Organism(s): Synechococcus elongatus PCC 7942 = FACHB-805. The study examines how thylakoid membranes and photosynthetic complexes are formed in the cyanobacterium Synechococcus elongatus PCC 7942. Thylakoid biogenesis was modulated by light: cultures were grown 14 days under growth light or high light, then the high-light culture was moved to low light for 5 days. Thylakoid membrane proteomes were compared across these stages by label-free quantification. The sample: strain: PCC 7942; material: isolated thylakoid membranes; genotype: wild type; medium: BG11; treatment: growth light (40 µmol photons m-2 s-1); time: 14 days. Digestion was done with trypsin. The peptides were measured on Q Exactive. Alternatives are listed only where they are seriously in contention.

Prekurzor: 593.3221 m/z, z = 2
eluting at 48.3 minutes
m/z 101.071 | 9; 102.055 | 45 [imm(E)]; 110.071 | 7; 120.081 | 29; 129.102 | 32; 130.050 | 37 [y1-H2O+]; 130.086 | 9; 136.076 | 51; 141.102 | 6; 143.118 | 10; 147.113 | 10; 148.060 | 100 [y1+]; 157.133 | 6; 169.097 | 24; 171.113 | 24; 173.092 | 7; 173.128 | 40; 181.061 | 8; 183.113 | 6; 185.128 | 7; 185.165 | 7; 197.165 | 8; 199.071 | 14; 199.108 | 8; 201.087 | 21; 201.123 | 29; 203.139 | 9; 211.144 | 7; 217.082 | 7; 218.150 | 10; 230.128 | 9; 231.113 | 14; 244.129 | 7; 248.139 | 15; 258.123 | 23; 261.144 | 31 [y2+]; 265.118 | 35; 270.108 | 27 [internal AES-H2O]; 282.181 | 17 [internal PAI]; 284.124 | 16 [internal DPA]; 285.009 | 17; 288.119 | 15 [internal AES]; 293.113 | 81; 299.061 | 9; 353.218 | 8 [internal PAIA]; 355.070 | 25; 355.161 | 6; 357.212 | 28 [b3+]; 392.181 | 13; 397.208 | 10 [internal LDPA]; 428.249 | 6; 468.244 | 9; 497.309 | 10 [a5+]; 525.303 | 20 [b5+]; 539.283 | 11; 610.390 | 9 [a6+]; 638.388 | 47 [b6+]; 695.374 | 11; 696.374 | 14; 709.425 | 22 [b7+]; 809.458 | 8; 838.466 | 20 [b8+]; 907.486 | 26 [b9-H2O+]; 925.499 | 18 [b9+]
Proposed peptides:
#1 KLDPAIAESLE (high)
Modifications: none; Precursor mass error: +0.7 ppm; Bonds covered: 7 of 10; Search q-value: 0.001; Specificity: one end was not made by the enzyme; Stretches of unproven order: K1-D3, P4-A5